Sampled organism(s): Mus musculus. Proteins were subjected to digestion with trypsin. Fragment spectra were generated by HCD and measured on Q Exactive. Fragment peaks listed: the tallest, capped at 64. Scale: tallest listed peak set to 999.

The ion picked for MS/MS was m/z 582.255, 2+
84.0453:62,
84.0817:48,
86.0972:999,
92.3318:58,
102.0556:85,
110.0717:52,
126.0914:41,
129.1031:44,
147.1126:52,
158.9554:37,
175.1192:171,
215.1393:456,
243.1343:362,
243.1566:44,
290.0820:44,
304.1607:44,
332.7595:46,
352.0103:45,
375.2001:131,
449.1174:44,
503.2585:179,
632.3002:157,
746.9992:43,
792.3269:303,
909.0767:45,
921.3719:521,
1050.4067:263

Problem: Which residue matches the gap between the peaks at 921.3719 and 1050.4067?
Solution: Here the gap is 129.0348, a match for glutamate (E) with its residue mass of 129.0426.

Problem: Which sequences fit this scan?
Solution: IEEC[+57.0215]EQAER (0.99)

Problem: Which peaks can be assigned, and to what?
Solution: 84.0453: imm E-H2O, 86.0972: imm L/I, 102.0556: imm E, 175.1192: y1, 215.1393: a2, 243.1343: b2, 290.0820: internal EC[+57.0215], 304.1607: y2, 375.2001: y3, 503.2585: y4, 632.3002: y5, 792.3269: y6, 921.3719: y7, 1050.4067: y8

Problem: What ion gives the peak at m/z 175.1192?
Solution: m/z 175.1192 = y1; the last residue (R), charge 1+.

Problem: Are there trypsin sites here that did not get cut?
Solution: None present.

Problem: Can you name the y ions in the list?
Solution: y1, y2, y3, y4, y5, y6, y7 and y8.